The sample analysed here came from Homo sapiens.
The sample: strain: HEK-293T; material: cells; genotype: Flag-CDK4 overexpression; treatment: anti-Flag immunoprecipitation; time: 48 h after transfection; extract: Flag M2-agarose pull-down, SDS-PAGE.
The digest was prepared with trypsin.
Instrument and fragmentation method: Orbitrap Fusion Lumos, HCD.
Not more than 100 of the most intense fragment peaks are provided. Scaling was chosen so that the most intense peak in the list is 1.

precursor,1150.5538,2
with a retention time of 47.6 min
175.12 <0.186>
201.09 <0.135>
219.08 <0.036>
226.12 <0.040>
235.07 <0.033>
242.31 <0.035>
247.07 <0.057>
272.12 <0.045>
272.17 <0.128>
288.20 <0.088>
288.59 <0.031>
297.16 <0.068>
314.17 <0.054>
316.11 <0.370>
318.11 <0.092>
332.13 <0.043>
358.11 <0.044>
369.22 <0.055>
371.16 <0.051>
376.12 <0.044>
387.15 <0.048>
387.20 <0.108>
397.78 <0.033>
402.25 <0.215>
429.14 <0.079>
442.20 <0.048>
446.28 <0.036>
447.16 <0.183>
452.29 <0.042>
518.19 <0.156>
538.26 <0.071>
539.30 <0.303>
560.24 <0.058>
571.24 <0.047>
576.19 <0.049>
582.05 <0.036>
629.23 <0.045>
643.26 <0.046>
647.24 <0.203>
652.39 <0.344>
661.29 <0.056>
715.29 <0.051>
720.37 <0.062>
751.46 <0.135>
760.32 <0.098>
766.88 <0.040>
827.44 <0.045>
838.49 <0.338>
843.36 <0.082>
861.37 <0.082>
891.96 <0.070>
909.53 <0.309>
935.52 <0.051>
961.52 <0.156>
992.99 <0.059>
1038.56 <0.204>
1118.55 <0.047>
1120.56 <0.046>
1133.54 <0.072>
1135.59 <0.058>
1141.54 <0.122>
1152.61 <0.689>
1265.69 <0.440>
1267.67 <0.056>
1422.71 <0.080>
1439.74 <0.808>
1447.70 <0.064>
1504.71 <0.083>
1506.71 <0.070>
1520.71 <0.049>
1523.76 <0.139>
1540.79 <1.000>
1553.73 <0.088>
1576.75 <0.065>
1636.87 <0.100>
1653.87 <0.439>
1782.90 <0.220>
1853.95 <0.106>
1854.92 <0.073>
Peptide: AEDMAELTC(pam)LNEASVLHNLR
Confidence: high, 90%
Modifications: propionamide on C9 | Elemental formula: C95H158N28O34S2 | Error: -0.3 ppm | Matched intensity: 78% | Protein match: Myosin-14 (MYH14, Q7Z406) | Protein's organism: Homo sapiens | Measured neutral mass: 2299.093 Da | Residues whose order the peaks leave open: A1-E2
Annotation: 175.12 [y1], 201.09 [b2], 219.08 [internal DM-CO], 247.07 [internal DM], 288.20 [y2], 314.17 [internal AEL], 316.11 [b3], 318.11 [internal DMA], 332.13 [internal MAE], 358.11 [internal EDM-H2O], 376.12 [internal EDM], 402.25 [y3], 429.14 [b4-H2O], 447.16 [b4], 518.19 [b5], 539.30 [y4], 629.23 [b6-H2O], 647.24 [b6], 652.39 [y5], 720.37 [y12^2], 751.46 [y6], 760.32 [b7], 827.44 [y14^2], 838.49 [y7], 843.36 [b8-H2O], 861.37 [b8], 891.96 [y15^2], 909.53 [y8], 992.99 [y17^2], 1038.56 [y9], 1135.59 [y10-NH3], 1141.54 [precursor-H2O^2], 1152.61 [y10], 1265.69 [y11], 1422.71 [y12-NH3], 1439.74 [y12], 1523.76 [y13-NH3], 1540.79 [y13], 1653.87 [y14], 1782.90 [y15], 1853.95 [y16]